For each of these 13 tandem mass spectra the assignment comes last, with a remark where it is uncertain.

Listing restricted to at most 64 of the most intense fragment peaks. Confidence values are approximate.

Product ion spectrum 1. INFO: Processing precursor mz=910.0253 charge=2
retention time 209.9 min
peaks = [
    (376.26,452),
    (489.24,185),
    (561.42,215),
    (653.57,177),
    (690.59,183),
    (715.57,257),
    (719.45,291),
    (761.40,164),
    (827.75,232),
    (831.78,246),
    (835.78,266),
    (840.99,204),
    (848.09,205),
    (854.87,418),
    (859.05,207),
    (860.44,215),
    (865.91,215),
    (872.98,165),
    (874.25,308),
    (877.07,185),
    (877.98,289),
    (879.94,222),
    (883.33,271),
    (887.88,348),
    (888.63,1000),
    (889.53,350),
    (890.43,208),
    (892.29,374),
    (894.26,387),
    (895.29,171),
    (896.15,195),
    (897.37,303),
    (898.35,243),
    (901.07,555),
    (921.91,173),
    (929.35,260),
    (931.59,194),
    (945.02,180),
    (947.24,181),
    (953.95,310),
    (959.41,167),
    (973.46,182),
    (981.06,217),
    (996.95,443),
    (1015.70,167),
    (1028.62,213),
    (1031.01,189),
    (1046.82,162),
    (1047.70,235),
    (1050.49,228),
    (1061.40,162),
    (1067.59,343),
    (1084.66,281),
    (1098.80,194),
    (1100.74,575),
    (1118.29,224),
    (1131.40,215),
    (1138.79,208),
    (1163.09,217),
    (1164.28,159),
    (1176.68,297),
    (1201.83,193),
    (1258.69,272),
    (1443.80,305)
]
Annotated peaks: 376.26 -> y1 +K(tmt), 888.63 -> y5, 1100.74 -> y7 +PD, 1201.83 -> y8 +T, 1258.69 -> y9 +G, 561.42 -> b3 +(tmt)-AFL, 719.45 -> b5 +GT, 931.59 -> b7 +PD, 1443.80 -> b11, 901.07 -> precursor-H2O++, 889.53 -> y5 13C
Assignment: (tmt)-AFLGTPDVINWK(tmt)
Estimated confidence: probable
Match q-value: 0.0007
Measured neutral mass: 1818.036 Da

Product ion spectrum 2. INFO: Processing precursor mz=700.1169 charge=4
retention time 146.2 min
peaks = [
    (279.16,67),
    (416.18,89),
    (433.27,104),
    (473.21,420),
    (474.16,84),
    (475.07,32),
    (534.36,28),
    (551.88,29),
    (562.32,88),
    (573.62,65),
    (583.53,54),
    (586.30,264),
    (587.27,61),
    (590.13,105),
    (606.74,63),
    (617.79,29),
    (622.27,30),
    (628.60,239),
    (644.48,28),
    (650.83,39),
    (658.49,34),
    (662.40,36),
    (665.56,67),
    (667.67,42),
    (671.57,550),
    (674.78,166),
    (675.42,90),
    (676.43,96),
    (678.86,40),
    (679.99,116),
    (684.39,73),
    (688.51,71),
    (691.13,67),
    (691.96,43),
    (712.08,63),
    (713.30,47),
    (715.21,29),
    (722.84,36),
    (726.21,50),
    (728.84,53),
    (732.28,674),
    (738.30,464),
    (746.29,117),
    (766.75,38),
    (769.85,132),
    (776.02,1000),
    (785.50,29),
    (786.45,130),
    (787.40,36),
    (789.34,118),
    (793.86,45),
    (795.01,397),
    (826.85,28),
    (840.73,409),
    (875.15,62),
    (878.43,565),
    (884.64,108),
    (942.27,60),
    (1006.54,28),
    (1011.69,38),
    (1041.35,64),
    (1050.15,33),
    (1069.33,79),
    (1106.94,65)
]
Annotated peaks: 279.16 -> y2 +LM(ox), 416.18 -> y3 +H, 473.21 -> y4 +G, 586.30 -> y5 +L, 786.45 -> y7 +SL, 688.51 -> y12++, 676.43 -> b8++, 884.64 -> b12++, 590.13 -> b12+++, 628.60 -> b13+++ +D, 1006.54 -> b14++ +E, 671.57 -> b14+++, 1050.15 -> b15++ +S, 738.30 -> b16+++ +L, 776.02 -> b17+++ +L, 795.01 -> b18+++ +G, 840.73 -> b19+++ +H, 878.43 -> b20+++ +L, 769.85 -> b10++ or b17-H2O+++, 474.16 -> y4 13C, 787.40 -> y7 13C
Assignment: (tmt)-K(tmt)HISQISVADDDDESLLGHLM(ox)
Estimated confidence: secure
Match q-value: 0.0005
Measured neutral mass: 2796.438 Da

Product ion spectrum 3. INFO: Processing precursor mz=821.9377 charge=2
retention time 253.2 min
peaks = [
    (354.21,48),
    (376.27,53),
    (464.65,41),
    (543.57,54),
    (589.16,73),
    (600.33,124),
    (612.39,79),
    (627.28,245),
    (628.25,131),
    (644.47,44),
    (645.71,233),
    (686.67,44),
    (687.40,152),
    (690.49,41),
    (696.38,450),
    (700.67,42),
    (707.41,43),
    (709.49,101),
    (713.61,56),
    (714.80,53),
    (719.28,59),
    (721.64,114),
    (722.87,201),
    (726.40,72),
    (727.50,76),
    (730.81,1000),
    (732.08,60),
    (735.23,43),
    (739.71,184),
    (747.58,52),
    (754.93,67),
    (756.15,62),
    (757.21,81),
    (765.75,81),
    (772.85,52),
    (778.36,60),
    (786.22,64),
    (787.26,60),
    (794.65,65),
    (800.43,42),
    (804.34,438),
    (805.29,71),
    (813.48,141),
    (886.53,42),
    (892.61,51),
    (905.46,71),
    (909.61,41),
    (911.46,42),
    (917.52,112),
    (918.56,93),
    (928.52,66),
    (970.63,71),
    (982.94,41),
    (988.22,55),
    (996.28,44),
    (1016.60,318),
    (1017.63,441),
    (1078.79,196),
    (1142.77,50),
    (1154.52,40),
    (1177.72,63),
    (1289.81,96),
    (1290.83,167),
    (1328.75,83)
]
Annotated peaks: 354.21 -> y3 +TSF, 627.28 -> y5 +C(cam)I, 726.40 -> y6 +V, 804.34 -> b6, 917.52 -> b7 +L, 1016.60 -> b8 +V, 1289.81 -> b10 +C(cam)I, 628.25 -> y5 13C, 805.29 -> b6 13C
Assignment: (tmt)-LFADAGLVC(cam)ITSF
Estimated confidence: favoured
Measured neutral mass: 1641.861 Da

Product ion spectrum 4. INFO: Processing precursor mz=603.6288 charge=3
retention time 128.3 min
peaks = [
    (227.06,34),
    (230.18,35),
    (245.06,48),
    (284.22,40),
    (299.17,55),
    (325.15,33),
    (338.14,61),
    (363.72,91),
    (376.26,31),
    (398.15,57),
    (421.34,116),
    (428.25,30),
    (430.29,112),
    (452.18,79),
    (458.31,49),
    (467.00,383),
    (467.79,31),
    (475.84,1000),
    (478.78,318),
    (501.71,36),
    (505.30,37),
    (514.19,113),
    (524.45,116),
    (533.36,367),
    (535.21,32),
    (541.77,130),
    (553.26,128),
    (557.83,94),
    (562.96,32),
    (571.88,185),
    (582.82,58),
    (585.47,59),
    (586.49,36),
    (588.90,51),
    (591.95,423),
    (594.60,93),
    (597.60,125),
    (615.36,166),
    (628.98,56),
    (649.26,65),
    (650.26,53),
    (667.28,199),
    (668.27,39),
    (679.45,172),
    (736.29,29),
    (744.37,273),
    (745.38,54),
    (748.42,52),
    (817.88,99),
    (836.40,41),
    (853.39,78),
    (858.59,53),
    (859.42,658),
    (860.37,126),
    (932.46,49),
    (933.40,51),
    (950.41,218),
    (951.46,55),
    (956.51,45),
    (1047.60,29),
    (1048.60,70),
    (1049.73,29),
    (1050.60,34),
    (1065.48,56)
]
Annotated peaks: 338.14 -> y2 +YR, 452.18 -> y3 +N, 553.26 -> y4 +T, 667.28 -> y5 +N, 853.39 -> y6 +W, 950.41 -> y7 +P, 475.84 -> y7++, 1065.48 -> y8 +D, 533.36 -> y8++, 514.19 -> b3 +(tmt)-VNA, 615.36 -> b4 +T, 744.37 -> b5 +E, 859.42 -> b6 +D, 430.29 -> b6++, 956.51 -> b7 +P, 478.78 -> b7++, 571.88 -> b8++ +W, 679.45 -> b10++ +NT, 736.29 -> b11++ +N, 817.88 -> b12++ +Y, 535.21 -> y4-H2O, 649.26 -> y5-H2O, 933.40 -> y7-NH3, 524.45 -> y8-H2O++, 421.34 -> b6-H2O++, 668.27 -> y5 13C, 745.38 -> b5 13C, 860.37 -> b6 13C, 951.46 -> y7 13C
Assignment: (tmt)-VNATEDPWNTNYR
Estimated confidence: secure
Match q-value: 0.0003
Measured neutral mass: 1807.865 Da

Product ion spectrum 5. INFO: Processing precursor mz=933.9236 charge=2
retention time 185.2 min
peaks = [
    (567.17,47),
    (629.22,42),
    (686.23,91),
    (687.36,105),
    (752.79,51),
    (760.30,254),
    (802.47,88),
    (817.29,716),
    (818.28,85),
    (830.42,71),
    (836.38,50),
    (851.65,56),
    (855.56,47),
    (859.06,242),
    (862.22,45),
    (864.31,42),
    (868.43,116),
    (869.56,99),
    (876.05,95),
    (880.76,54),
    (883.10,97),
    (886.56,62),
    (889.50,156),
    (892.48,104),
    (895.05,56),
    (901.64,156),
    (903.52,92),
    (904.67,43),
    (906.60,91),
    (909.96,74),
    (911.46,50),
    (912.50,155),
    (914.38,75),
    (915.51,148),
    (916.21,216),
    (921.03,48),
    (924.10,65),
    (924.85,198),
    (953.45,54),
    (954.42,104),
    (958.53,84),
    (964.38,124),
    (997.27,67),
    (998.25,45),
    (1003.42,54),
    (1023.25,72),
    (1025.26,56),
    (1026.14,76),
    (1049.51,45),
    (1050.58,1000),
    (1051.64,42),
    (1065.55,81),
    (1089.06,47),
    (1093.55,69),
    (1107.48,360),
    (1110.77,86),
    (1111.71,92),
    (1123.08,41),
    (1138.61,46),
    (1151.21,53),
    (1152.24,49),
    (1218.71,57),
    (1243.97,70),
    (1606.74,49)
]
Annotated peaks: 760.30 -> y7, 817.29 -> y8 +G, 964.38 -> y9 +F, 1065.55 -> y10 +T, 687.36 -> b4, 802.47 -> b5 +D, 903.52 -> b6 +T, 1050.58 -> b7 +F, 1107.48 -> b8 +G, 1606.74 -> b13, 886.56 -> b6-NH3, 924.85 -> precursor-H2O++, 818.28 -> y8 13C, 904.67 -> b6 13C, 1051.64 -> b7 13C
Assignment: (tmt)-INETDTFGPGDDDEI
Estimated confidence: probable
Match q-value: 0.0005
Measured neutral mass: 1865.833 Da

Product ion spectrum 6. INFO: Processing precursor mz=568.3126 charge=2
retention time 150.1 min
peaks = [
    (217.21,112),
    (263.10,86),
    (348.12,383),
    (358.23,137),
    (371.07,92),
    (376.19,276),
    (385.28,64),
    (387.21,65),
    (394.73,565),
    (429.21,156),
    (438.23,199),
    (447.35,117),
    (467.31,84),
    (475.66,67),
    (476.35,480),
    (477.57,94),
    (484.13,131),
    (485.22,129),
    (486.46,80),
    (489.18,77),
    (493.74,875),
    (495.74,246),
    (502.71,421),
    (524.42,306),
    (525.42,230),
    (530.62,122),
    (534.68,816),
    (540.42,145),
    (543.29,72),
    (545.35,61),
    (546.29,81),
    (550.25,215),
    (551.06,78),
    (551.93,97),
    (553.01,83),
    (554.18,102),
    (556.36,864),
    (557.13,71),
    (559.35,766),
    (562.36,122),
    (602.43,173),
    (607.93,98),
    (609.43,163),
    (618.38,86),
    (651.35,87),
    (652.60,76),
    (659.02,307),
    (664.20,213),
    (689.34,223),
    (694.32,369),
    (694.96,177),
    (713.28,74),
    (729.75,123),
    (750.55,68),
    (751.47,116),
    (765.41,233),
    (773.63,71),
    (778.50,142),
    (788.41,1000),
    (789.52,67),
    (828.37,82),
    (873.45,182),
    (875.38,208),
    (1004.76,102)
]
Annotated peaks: 348.12 -> y3 +SEL, 447.35 -> y4 +V, 778.50 -> y7 +PYA, 358.23 -> b1 +(tmt)-Q, 618.38 -> b3 +PY, 689.34 -> b4 +A, 788.41 -> b5 +V, 875.38 -> b6 +S, 429.21 -> y4-H2O, 438.23 -> b2-NH3, 559.35 -> precursor-H2O++, 789.52 -> b5 13C
Assignment: (tmt)-QPYAVSEL
Estimated confidence: secure
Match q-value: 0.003
Measured neutral mass: 1134.611 Da

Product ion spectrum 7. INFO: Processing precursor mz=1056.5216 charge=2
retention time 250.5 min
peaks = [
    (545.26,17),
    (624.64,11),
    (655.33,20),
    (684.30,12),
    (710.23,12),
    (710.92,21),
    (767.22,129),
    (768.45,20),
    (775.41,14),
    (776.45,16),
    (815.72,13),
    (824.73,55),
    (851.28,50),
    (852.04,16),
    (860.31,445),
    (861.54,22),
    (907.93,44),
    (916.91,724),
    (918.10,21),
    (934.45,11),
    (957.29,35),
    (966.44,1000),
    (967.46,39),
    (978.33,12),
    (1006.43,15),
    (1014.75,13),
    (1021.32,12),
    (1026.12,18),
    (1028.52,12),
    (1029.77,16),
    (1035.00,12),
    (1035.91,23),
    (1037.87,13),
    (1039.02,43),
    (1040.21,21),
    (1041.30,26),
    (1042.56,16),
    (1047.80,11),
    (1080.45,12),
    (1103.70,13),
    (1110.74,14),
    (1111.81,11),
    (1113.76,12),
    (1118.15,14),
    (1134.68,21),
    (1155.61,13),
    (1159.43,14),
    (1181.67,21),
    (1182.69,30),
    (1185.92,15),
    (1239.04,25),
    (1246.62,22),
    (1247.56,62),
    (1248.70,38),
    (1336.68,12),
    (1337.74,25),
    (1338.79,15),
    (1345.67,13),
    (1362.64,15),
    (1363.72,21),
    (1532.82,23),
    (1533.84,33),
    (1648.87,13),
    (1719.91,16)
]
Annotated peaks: 1134.68 -> b8, 1247.56 -> b9 +L, 1532.82 -> b12 +DGL, 767.22 -> b12++, 1248.70 -> b9 13C
Assignment: (tmt)-SEVNSDC(cam)LLDGLDALVY
Estimated confidence: probable
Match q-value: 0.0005
Measured neutral mass: 2111.029 Da

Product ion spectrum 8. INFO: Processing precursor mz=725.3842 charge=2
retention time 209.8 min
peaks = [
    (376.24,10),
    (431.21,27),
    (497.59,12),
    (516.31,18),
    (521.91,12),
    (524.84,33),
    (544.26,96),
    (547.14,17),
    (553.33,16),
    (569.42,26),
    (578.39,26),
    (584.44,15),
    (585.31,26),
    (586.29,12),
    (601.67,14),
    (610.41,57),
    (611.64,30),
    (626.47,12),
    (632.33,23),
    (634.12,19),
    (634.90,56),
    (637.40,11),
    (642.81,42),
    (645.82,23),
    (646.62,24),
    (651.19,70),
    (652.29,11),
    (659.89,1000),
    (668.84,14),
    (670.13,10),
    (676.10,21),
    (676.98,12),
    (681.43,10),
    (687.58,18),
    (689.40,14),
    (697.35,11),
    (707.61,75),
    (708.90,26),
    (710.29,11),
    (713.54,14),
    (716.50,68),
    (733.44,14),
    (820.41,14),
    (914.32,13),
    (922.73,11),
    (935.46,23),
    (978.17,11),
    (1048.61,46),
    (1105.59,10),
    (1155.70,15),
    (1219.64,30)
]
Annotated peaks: 632.33 -> b4, 935.46 -> b7 +TSD, 1048.61 -> b8 +L, 1219.64 -> b10 +GN
Assignment: (tmt)-SSDLTSDLGNVL
Estimated confidence: probable
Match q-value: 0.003
Measured neutral mass: 1448.754 Da

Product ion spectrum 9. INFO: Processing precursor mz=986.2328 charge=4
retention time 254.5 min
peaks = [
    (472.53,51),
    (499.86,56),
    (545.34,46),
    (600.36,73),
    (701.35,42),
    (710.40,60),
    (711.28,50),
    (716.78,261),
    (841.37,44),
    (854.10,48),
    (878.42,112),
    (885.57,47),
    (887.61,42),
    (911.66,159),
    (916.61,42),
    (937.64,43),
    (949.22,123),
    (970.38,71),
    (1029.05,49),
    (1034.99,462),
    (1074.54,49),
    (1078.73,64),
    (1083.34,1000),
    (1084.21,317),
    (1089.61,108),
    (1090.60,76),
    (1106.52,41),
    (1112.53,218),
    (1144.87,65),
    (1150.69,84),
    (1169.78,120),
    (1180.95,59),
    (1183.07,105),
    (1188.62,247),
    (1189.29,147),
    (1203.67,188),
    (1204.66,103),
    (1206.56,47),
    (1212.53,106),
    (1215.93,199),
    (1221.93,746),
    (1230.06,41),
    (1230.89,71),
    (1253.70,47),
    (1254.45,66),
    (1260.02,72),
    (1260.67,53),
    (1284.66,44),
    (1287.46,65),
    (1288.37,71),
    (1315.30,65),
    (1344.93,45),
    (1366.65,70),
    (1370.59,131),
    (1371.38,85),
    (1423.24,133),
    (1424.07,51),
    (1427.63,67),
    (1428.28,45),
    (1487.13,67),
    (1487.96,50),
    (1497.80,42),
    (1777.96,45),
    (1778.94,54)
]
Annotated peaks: 710.40 -> y7, 841.37 -> y8 +M, 970.38 -> y9 +E, 1777.96 -> y16, 1370.59 -> y22++, 472.53 -> b2 +(tmt)-EL, 600.36 -> b4 +GA, 701.35 -> b5 +T, 1089.61 -> b8 +DC(cam)I, 1203.67 -> b9 +N, 1083.34 -> b15++, 1188.62 -> b17++ +PI, 1423.24 -> b21++, 1487.13 -> b22++ +Q, 1090.60 -> b8 13C, 1204.66 -> b9 13C, 1778.94 -> y16 13C
Assignment: (tmt)-ELGATDC(cam)INPQDYTK(tmt)PIQEVLQEMTDGGVDF
Estimated confidence: probable
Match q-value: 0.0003
Measured neutral mass: 3940.902 Da

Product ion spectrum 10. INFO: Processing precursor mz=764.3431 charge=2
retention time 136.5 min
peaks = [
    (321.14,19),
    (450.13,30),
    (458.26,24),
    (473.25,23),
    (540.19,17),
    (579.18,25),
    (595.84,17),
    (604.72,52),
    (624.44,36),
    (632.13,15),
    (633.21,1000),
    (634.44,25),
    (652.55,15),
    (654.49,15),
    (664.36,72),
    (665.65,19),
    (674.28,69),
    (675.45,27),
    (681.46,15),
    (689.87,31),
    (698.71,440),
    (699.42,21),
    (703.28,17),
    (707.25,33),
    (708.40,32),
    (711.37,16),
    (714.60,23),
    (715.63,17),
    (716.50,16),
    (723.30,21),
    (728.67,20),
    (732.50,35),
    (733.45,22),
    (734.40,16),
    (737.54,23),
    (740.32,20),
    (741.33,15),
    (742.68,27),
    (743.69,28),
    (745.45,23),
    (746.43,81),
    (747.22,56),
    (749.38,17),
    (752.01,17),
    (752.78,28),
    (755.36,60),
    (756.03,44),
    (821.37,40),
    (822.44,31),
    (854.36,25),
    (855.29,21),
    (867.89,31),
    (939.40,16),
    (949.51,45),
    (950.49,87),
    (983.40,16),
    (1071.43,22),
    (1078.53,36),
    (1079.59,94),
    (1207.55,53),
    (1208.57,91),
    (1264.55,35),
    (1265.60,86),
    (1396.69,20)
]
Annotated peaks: 321.14 -> y3 +GMN, 450.13 -> y4 +E, 579.18 -> y5 +E, 707.25 -> y6 +Q, 854.36 -> y7 +F, 458.26 -> b2 +(tmt)-EV, 674.28 -> b4 +SE, 821.37 -> b5 +F, 949.51 -> b6 +Q, 1078.53 -> b7 +E, 1207.55 -> b8 +E, 1264.55 -> b9 +G, 755.36 -> precursor-H2O++, 675.45 -> b4 13C
Assignment: (tmt)-EVSEFQEEGMN
Estimated confidence: probable
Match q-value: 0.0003
Measured neutral mass: 1526.672 Da

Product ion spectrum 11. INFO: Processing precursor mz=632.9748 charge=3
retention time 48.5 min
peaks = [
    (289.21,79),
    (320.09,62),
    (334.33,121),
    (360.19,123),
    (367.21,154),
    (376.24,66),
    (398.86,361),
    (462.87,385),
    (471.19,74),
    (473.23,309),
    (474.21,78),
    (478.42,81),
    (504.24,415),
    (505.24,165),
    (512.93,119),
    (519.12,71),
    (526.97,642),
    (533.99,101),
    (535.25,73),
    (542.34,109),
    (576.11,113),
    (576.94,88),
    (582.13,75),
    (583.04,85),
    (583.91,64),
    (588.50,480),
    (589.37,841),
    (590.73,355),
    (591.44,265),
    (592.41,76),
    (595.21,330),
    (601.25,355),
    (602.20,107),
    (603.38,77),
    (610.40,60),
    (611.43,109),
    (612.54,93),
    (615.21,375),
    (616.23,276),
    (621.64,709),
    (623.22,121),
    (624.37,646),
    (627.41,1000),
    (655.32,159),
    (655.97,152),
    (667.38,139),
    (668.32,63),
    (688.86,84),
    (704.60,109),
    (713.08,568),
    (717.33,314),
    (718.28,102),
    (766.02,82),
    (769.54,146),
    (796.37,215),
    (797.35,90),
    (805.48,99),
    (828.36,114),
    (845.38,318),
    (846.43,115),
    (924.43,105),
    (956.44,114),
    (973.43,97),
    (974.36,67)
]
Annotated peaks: 289.21 -> y2 +RN, 360.19 -> y3 +A, 473.23 -> y4 +L, 717.33 -> y6 +ED, 845.38 -> y7 +Q, 973.43 -> y8 +Q, 766.02 -> y12++, 367.21 -> b1 +(tmt)-H, 504.24 -> b2 +H, 667.38 -> b3 +Y, 334.33 -> b3++, 796.37 -> b4 +E, 398.86 -> b4++, 924.43 -> b5 +Q, 462.87 -> b5++, 526.97 -> b6++ +Q, 590.73 -> b7++ +Q, 655.32 -> b8++ +E, 713.08 -> b9++ +D, 769.54 -> b10++ +L, 828.36 -> y7-NH3, 956.44 -> y8-NH3, 542.34 -> y9-H2O++, 474.21 -> y4 13C, 505.24 -> b2 13C, 668.32 -> b3 13C, 718.28 -> y6 13C, 797.35 -> b4 13C, 846.43 -> y7 13C, 974.36 -> y8 13C
Assignment: (tmt)-HHYEQQQEDLARN
Estimated confidence: secure
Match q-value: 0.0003
Measured neutral mass: 1895.903 Da

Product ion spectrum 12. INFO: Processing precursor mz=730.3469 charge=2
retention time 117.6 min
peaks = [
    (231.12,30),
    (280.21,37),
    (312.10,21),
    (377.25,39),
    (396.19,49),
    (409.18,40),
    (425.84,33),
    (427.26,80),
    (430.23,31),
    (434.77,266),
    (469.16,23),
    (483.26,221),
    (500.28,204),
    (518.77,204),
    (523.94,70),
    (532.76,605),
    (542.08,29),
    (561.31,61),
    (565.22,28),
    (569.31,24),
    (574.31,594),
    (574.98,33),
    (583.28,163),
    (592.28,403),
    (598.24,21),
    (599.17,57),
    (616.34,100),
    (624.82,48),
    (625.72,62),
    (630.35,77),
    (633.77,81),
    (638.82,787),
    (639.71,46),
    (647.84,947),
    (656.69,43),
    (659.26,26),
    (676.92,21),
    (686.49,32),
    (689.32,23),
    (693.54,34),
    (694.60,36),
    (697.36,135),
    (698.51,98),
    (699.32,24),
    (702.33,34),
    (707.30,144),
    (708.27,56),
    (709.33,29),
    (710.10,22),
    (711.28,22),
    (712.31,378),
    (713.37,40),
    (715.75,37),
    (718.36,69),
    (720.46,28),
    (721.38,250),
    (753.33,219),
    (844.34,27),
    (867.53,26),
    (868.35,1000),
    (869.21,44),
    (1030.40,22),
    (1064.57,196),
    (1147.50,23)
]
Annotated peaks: 396.19 -> y3 +TEF, 592.28 -> y5 +PV, 707.30 -> y6 +D, 844.34 -> y7 +H, 1030.40 -> y9 +GE, 430.23 -> b2 +(tmt)-AE, 616.34 -> b4 +GE, 753.33 -> b5 +H, 868.35 -> b6 +D, 434.77 -> b6++, 483.26 -> b7++ +P, 1064.57 -> b8 +V, 532.76 -> b8++, 583.28 -> b9++ +T, 647.84 -> b10++ +E, 689.32 -> y6-H2O, 469.16 -> b3-H2O, 598.24 -> b4-H2O, 1147.50 -> b9-H2O, 574.31 -> y5-H2O or b9-H2O++, 721.38 -> precursor-H2O++, 708.27 -> y6 13C, 869.21 -> b6 13C
Assignment: (tmt)-AEGEHDPVTEF
Estimated confidence: secure
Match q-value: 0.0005
Measured neutral mass: 1458.679 Da

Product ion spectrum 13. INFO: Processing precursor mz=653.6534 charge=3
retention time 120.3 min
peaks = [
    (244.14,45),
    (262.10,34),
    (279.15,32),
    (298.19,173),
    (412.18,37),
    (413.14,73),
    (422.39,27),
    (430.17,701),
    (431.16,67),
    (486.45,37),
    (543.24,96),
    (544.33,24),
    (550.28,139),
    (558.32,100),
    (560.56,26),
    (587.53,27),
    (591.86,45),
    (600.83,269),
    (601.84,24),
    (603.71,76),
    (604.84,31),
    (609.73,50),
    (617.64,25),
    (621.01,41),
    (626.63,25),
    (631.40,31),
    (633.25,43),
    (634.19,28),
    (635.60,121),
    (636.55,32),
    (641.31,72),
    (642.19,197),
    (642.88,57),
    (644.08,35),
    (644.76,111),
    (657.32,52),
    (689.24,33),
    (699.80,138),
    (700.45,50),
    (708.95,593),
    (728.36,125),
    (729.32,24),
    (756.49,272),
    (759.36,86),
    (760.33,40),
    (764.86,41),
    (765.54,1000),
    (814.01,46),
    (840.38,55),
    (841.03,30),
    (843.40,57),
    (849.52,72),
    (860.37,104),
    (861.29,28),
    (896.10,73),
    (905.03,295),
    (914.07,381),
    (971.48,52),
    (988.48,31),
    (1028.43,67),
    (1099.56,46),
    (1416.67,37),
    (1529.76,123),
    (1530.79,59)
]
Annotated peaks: 262.10 -> y2 +EN, 430.17 -> y4 +PA, 543.24 -> y5 +L, 759.36 -> y7 +TD, 860.37 -> y8 +T, 988.48 -> y9 +Q, 558.32 -> b3 +(tmt)-QAE, 657.32 -> b4 +V, 728.36 -> b5 +A, 843.40 -> b6 +D, 971.48 -> b7 +Q, 1099.56 -> b8 +Q, 550.28 -> b8++, 600.83 -> b9++ +T, 1416.67 -> b11 +TD, 708.95 -> b11++, 1529.76 -> b12 +L, 765.54 -> b12++, 814.01 -> b13++ +P, 849.52 -> b14++ +A, 914.07 -> b15++ +E, 244.14 -> y2-H2O, 413.14 -> y4-NH3, 641.31 -> y6-NH3, 591.86 -> b9-H2O++, 642.19 -> b10-H2O++, 699.80 -> b11-H2O++, 756.49 -> b12-H2O++, 840.38 -> b14-H2O++, 905.03 -> b15-H2O++, 431.16 -> y4 13C, 544.33 -> y5 13C, 729.32 -> b5 13C, 760.33 -> y7 13C, 861.29 -> y8 13C
Assignment: (tmt)-QAEVADQQTTDLPAEN
Estimated confidence: secure
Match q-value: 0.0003
Measured neutral mass: 1957.938 Da

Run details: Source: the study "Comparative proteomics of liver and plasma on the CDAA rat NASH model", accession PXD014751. Biological source: Rattus norvegicus. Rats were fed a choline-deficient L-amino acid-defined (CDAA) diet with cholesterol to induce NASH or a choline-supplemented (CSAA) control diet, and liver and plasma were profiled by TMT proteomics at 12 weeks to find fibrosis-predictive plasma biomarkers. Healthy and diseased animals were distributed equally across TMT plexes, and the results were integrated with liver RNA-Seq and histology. Experimental condition: strain: Han Wistar (RjHan:WI); time: 12 weeks on diet; diet: CDAA and CSAA animals mixed in one TMT plex. The peptides result from digestion with trypsin. The spectra come from Orbitrap Fusion Lumos, and fragmentation was by CID. Low-resolution MS/MS; allow 0.5 m/z on fragment masses.